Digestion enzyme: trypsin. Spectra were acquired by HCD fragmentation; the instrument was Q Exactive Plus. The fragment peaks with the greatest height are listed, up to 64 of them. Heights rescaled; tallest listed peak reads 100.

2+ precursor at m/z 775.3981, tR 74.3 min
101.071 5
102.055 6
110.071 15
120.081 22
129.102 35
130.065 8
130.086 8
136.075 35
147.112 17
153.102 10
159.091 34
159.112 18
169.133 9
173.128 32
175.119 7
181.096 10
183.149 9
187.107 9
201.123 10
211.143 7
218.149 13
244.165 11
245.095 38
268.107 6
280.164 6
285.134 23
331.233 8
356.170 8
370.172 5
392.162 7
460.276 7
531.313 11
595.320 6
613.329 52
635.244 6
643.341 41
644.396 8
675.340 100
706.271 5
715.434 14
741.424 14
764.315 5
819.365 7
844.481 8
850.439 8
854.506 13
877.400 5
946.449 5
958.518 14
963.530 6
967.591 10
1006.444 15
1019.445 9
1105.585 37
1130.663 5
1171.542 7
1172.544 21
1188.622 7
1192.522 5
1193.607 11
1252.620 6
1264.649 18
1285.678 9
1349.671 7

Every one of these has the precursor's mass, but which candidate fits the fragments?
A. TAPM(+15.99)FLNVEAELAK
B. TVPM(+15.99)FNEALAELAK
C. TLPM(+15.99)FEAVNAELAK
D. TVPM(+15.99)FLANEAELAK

TVPM(+15.99)FNEALAELAK, option B. How many b and y ions does each candidate match? 5 for A, 14 for B, 5 for C and 11 for D.

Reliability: 0.99
Fragment assignments:
immonium E: 102.055
immonium F: 120.081
y1-H2O: 129.102
y1-NH3: 130.086
y1: 147.112
a2: 173.128
b2: 201.123
y2: 218.149
b3-H2O: 280.164
y3: 331.233
int PM(+15.99)F: 392.162
y4: 460.276
y5: 531.313
int PM(+15.99)FNE: 635.244
y12-CH4SO²⁺: 643.341
y6: 644.396
y12²⁺: 675.340
y7: 715.434
y8: 844.481
y9: 958.518
y10: 1105.585
y11-CH4SO: 1188.622
y11: 1252.620
y12-CH4SO: 1285.678
y12: 1349.671